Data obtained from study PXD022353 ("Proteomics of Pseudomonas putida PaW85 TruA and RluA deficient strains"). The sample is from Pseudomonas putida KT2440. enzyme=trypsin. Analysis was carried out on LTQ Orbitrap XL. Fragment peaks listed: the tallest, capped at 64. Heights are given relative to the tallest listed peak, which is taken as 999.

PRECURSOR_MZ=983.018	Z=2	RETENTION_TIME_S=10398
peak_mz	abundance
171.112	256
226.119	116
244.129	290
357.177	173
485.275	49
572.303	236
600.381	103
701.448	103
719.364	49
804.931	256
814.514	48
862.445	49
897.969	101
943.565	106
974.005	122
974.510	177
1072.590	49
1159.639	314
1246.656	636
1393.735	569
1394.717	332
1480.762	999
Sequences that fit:
* GLADKSFSSEELTGALLAR (confidence 0.99)
Cleavages seen: 11 of 18 | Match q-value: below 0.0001 | Organism: Pseudomonas putida | Residues the ladder does not order: G1-L2, L12-T13, G14-R19
Peak labels:
- y14, 1480.76
- y12, 1246.66
- y13, 1393.74
- y11, 1159.64
- internal-DK, 244.13
- y15²⁺, 804.93
- b2, 171.11
- b6, 572.30
- p-NH3²⁺, 974.51
- b4, 357.18
- p-H2O²⁺, 974.01
- y9, 943.57
- y6, 600.38
- y17²⁺, 897.97
- y16²⁺, 862.45
- b7, 719.36
- y10, 1072.59
- b5, 485.28
- y8, 814.51